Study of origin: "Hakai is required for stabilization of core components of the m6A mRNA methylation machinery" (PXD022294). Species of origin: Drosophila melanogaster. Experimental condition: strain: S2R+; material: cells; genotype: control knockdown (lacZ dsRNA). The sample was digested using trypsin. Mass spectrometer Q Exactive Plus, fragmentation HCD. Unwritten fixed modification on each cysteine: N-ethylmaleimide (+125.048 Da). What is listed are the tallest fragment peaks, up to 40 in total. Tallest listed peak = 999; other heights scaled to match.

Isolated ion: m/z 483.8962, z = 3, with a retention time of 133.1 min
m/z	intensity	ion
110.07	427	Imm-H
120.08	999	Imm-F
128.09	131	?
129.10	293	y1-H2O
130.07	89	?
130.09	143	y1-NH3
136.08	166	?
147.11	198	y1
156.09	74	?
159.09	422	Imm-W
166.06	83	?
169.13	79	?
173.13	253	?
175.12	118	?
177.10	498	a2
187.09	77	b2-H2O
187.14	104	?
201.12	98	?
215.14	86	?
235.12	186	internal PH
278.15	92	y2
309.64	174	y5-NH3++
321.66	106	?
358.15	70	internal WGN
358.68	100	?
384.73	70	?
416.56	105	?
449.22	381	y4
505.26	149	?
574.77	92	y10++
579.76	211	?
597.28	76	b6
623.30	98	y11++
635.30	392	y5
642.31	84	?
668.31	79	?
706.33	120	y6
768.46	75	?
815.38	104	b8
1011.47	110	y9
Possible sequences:
1. GFPHGTFAWGNMK - confident, 99%
Modified residues: none
Calculated monoisotopic mass: 1448.6659 Da
Share of listed intensity explained: 69%
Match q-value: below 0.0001
From protein: RE02581p (Nrd1, Q5U158)
Location: 262-274
Measured neutral mass: 1448.667 Da